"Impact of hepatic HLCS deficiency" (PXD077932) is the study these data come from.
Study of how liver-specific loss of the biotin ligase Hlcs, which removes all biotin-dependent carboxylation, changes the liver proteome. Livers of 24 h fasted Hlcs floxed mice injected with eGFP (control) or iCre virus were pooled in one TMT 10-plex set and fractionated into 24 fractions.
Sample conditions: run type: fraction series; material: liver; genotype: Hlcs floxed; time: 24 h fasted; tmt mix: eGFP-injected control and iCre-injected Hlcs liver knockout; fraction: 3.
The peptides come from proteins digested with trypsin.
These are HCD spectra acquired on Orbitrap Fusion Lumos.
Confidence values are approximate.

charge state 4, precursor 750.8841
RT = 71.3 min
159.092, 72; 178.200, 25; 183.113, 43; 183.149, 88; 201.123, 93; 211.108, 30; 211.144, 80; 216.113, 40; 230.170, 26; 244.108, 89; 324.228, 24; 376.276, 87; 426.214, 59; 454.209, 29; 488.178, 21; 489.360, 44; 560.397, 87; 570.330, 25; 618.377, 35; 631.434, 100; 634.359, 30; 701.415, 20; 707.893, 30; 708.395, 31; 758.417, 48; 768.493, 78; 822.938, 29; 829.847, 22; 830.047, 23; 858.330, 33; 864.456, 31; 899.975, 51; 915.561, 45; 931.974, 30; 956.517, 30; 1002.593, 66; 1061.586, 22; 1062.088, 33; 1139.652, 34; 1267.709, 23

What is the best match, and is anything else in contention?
{"EVGWEDVPIIAM(ox)ETFGAHSFHAAIK(tmt)": "99%"}

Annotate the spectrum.
376.28 y1 | 489.36 y2 | 560.40 y3 | 631.43 y4 | 768.49 y5 | 915.56 y6 | 1002.59 y7 | 1139.65 y8 | 570.33 y8^2 | 1267.71 y10 | 634.36 y10^2 | 707.89 y11^2 | 758.42 y12^2 | 822.94 y13^2 | 931.97 y15^2 | 899.98 y15-64^2 | 211.11 b2-18 | 454.21 b4-18 | 201.12 a2 | 183.15 int PI-28 | 211.14 int PI | 216.11 int GW-28 | 244.11 int GW | 324.23 int PII | 488.18 int GWED | 159.09 immonium W | 230.17 cleaved tag | 708.40 y11^2 isotope

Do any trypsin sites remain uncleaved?
Zero missed sites.

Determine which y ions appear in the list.
y1, y2, y3, y4, y5, y6, y7, y8, y10, y11, y12, y13 and y15.